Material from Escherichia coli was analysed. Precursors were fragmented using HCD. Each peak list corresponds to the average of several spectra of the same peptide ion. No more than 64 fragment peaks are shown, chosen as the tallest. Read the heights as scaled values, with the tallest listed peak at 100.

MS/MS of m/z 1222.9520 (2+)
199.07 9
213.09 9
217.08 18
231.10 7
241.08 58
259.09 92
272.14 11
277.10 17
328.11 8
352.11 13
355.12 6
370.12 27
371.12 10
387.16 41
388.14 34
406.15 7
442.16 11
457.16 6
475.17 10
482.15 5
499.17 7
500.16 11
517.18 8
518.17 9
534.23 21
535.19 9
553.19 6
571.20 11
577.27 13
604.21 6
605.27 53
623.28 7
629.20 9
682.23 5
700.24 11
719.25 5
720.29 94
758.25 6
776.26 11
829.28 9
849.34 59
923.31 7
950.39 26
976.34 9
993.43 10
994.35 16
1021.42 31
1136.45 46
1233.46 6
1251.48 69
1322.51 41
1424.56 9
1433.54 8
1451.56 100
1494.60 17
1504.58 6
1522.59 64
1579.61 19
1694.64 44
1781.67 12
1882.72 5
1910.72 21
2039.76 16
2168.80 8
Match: RDDFAN(deam)ETADDAEAGDSEEEEE
Conf.: confident, 99%
Alternatives: none found
Modified residues: deamidation on N6; Molecular formula: C95H137N25O51; Theoretical neutral mass: 2443.8895 Da; Intensity explained: 80%; Cleavages seen: 19 of 21; Protein match: Small ribosomal subunit protein bS6 (rpsF, P02358); Position in protein: 113-134; Taxon: Escherichia coli; Order not shown by the fragments: R1-D2
Peak annotations:
277.10  y2
406.15  y3
535.19  y4
923.31  y8
994.35  y9
272.14  b2
387.16  b3
534.23  b4
605.27  b5
720.29  b6
849.34  b7
950.39  b8
1021.42  b9
1136.45  b10
1251.48  b11
1322.51  b12
1451.56  b13
1522.59  b14
1579.61  b15
1694.64  b16
1781.67  b17
1910.72  b18
2039.76  b19
2168.80  b20
259.09  y2-H2O
388.14  y3-H2O
517.18  y4-H2O
976.34  y9-H2O
1233.46  b11-H2O
1433.54  b13-H2O
1504.58  b14-H2O
577.27  a5
993.43  a9
1494.60  a14
1882.72  a18
199.07  int SE-H2O
213.09  int ET-H2O
217.08  int SE
231.10  int ET
475.17  int SEEE